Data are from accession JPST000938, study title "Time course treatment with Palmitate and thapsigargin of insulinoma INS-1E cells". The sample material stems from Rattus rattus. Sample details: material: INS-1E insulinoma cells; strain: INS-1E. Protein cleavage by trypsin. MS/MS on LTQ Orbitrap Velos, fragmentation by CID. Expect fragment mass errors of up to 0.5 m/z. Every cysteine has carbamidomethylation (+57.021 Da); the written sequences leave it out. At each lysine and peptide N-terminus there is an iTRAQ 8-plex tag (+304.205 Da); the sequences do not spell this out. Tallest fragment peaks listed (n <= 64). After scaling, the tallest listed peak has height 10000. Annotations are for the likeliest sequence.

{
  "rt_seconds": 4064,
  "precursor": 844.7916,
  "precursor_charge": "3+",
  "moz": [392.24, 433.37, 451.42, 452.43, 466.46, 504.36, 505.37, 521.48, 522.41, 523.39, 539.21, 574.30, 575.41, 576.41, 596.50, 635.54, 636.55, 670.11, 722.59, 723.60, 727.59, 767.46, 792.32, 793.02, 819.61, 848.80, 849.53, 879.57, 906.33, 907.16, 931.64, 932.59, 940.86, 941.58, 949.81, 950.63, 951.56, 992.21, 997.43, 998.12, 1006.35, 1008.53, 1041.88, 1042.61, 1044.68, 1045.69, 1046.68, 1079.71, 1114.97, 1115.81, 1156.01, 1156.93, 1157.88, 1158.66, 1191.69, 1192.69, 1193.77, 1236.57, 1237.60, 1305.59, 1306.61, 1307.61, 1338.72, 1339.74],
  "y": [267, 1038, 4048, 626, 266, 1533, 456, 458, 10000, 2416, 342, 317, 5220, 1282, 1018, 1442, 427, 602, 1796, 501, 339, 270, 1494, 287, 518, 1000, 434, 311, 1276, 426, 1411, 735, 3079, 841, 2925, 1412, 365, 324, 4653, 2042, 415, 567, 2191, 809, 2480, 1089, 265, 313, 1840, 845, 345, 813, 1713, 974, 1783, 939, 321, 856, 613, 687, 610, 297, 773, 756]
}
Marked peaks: 433.37 = b1; 451.42 = y1; 452.43 = y1 iso1; 504.36 = b2; 522.41 = y2; 523.39 = y2 iso1; 575.41 = b3; 576.41 = b3 iso1; 596.50 = b8^2; 635.54 = y3; 636.55 = y3 iso1; 670.11 = b9^2; 722.59 = y4; 723.60 = y4 iso1; 727.59 = b10^2; 792.32 = b11^2; 819.61 = y5-H2O; 848.80 = b12^2; 906.33 = b13^2; 940.86 = b14-H2O^2; 949.81 = b14^2; 950.63 = y6; 951.56 = y6 iso1; 997.43 = b15-H2O^2; 1041.88 = b16^2 or y16-H2O^2; 1044.68 = b7; 1045.69 = b7 iso1; 1079.71 = y7; 1191.69 = b8; 1192.69 = b8 iso1; 1338.72 = b9; 1339.74 = b9 iso1
Match: QAAPCVLFFDELDSIAK
Certainty: 99%
Chemical formula: C101[13C]14H182N26[15N]2O33S; Calculated monoisotopic mass: 2531.3555 Da; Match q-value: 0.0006; Observed mass: 2531.353 Da